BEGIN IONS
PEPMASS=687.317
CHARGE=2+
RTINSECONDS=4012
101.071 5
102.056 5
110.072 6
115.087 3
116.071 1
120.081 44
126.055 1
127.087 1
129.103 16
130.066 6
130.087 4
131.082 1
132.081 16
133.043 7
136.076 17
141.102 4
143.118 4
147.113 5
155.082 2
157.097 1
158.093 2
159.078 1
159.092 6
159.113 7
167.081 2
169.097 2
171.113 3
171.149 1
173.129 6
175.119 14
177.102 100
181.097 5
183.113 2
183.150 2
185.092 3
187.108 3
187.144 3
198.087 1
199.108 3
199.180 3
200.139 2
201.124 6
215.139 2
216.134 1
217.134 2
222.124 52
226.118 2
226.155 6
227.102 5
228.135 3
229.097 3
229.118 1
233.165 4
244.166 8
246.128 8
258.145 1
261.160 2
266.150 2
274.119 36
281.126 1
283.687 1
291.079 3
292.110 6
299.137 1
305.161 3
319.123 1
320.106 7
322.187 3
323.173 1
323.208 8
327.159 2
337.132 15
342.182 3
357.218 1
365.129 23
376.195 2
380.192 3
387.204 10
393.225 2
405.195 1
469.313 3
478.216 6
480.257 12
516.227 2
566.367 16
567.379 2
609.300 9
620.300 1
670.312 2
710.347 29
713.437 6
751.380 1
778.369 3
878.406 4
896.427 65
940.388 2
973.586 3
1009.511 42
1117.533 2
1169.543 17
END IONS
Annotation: 175.12 is y1, 322.19 is y2, 393.23 is y3, 480.26 is y4, 609.30 is y5, 710.35 is y6, 896.43 is y7, 1009.51 is y8, 1169.54 is y9, 365.13 is b2, 478.22 is b3, 158.09 is y1-NH3, 305.16 is y2-NH3, 376.20 is y3-NH3, 177.10 is a1, 337.13 is a2, 131.08 is SA-CO internal, 159.08 is SA internal, 102.06 is immonium E, 120.08 is immonium F, 133.04 is immonium C(cam), 159.09 is immonium W
Peptide: [Carbamidomethyl]-FC[Carbamidomethyl]IWTESAFR
Posterior probability: 90%
Mods: carbamidomethylation on the N-terminus and carbamidomethylation on C2
Monoisotopic mass: 1372.6234 Da
Bond coverage: 9 of 9
Neutral mass: 1372.619 Da
Stretches of unproven order: none

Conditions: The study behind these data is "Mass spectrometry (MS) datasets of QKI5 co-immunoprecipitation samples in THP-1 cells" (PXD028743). Biological source: Homo sapiens. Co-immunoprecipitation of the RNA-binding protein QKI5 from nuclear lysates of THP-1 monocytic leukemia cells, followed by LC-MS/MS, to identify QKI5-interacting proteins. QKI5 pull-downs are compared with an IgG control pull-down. Nuclei isolated by subcellular fractionation, lysed in RIPA buffer, immunoprecipitated with anti-QKI5 or IgG plus protein A beads; eluates run on SDS-PAGE, bands excised, in-gel trypsin digestion, desalting; LC-MS/MS on Q Exactive. Sample details: strain: THP-1; material: nuclear lysate; treatment: anti-QKI5 immunoprecipitation. Proteins were proteolysed with trypsin. How were the spectra acquired? On Q Exactive, using HCD.